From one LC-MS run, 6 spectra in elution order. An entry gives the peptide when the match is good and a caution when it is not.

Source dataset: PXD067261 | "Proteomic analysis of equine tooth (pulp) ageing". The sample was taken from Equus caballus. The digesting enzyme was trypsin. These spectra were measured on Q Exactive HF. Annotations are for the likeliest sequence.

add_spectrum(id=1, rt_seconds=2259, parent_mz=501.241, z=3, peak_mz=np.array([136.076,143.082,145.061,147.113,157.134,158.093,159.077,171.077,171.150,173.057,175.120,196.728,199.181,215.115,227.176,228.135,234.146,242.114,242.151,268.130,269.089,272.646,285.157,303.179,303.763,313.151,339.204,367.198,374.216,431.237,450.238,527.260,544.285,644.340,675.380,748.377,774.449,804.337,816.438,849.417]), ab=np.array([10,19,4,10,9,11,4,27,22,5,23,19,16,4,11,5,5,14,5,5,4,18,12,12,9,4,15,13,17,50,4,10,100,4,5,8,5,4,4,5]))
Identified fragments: 544.285 [y6] | 431.237 [y5] | 171.077 [internal P(+15.99)G] | 175.120 [y1] | 143.082 [internal AA] | 272.646 [y6++] | 374.216 [y4] | 242.114 [internal P(+15.99)GA] | 367.198 [internal PP(+15.99)GV] | 303.179 [y3] | 158.093 [y1-NH3] | 527.260 [y6-NH3] | 748.377 [y8] | 173.057 [b2] | 849.417 [y9] | 268.130 [internal GPP(+15.99)] | 215.115 [y2-NH3] | 313.151 [internal P(+15.99)GAA] | 145.061 [a2] | 159.077 [internal TG] | 269.089 [b4-H2O]
First choice: GDGGPP(+15.99)GVTGFP(+15.99)GAAGR
P(correct): 70%
Other candidates: something unlisted - 30%

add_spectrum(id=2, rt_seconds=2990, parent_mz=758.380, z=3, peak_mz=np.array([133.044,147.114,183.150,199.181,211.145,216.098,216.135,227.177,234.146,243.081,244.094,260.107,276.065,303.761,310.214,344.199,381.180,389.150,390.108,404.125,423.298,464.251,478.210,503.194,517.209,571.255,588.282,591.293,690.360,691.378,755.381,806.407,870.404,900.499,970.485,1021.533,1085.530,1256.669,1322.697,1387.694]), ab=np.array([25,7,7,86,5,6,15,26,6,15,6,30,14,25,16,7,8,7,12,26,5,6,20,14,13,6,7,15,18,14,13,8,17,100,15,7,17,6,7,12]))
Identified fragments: 199.181 [a2] | 227.177 [b2] | 133.044 [immonium C(cam)] | 1085.530 [y9] | 870.404 [y7] | 216.135 [y2-H2O] | 970.485 [b9-H2O] | 503.194 [internal IC(+57.02)DN] | 691.378 [y6-CH4SO] | 755.381 [y6] | 390.108 [internal C(+57.02)DN] | 806.407 [y7-CH4SO] | 381.180 [y3] | 1021.533 [y9-CH4SO] | 147.114 [y1] | 389.150 [internal IC(+57.02)D] | 1322.697 [y12-CH4SO] | 234.146 [y2] | 464.251 [y4-CH4SO]
First choice: IIC(+57.02)DNTGITTVSKN(+0.98)NIFM(+15.99)SK
P(correct): 80%
Other candidates: IIC(+57.02)DNTGITTVSKNN(+0.98)IFM(+15.99)SK - 5%
Localization is not certain.

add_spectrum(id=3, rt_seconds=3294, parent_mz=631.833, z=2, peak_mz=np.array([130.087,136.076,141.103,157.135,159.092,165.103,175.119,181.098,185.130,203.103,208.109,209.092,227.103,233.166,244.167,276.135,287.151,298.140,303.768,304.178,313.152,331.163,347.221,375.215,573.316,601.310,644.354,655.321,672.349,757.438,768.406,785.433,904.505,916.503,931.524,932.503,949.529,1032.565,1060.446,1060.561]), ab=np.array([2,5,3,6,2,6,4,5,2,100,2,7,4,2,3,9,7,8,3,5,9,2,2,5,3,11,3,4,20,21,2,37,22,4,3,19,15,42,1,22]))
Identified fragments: 203.103 [y2] | 1032.565 [a9] | 785.433 [b7] | 1060.561 [b9] | 904.505 [a8] | 757.438 [a7] | 672.349 [b6] | 932.503 [b8] | 601.310 [b5] | 313.152 [y3-H2O] | 276.135 [internal FQ] | 298.140 [internal APE] | 209.092 [internal PE-H2O] | 287.151 [b2-NH3] | 157.135 [internal AL-CO] | 375.215 [b3] | 304.178 [b2] | 227.103 [internal PE] | 655.321 [b6-NH3] | 644.354 [a6] | 573.316 [a5] | 768.406 [b7-NH3] | 347.221 [a3] | 185.130 [internal AL] | 331.163 [y3]
First choice: FRAPEALFQPS
P(correct): 99%
Chemical formula: C59H87N15O16
Backbone bonds with an ion: 7 of 10

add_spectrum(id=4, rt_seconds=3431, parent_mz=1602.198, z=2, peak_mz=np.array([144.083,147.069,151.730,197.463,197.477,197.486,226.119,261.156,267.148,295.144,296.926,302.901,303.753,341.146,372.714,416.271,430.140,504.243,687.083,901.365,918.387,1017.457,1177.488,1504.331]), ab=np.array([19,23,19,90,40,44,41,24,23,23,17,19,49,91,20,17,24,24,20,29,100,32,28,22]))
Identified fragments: 918.387 [y8] | 341.146 [internal DPQ] | 226.119 [internal APG] | 1017.457 [y9] | 901.365 [y8-NH3] | 1177.488 [y10] | 261.156 [y2] | 504.243 [y4] | 295.144 [b2] | 267.148 [a2]
First choice: FFSQSC(+57.02)APGADPQSSLC(+57.02)ALC(+57.02)VGNNENENK at M+2
P(correct): 60%
Other candidates: something unlisted - 40%

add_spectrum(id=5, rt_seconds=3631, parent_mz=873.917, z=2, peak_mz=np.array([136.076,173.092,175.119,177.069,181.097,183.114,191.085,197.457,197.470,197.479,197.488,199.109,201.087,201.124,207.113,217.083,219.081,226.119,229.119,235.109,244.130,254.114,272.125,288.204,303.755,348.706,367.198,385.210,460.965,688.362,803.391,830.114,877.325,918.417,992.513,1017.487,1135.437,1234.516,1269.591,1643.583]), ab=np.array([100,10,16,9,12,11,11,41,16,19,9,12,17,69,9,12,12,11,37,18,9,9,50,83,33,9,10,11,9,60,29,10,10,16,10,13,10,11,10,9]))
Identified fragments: 288.204 [y2] | 688.362 [y6] | 272.125 [b3] | 803.391 [y7] | 201.087 [b2] | 175.119 [y1] | 918.417 [y8] | 1017.487 [y9] | 385.210 [b4] | 367.198 [b4-H2O] | 173.092 [a2] | 254.114 [b3-H2O] | 244.130 [a3]
First choice: EAALVDMVN(+0.98)DGVEDLR
P(correct): 99%
Chemical formula: C72H119N19O29S
Backbone bonds with an ion: 9 of 15

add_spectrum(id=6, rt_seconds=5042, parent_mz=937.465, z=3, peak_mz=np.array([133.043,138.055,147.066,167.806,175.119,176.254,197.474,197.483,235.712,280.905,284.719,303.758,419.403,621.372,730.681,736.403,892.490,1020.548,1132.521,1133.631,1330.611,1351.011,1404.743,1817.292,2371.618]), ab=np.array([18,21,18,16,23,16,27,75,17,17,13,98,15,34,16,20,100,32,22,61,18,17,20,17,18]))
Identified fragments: 892.490 [y8] | 1133.631 [y10] | 621.372 [y5] | 1020.548 [y9] | 175.119 [y1] | 1132.521 [b12] | 1404.743 [y13] | 736.403 [y6] | 133.043 [immonium C(cam)]
First choice: AGIC(+57.02)FGDSGGPLIC(+57.02)N(+0.98)GVLQGVDSFVIR at M+1
P(correct): 90%
Chemical formula: C122H193N33O39S2
Backbone bonds with an ion: 8 of 26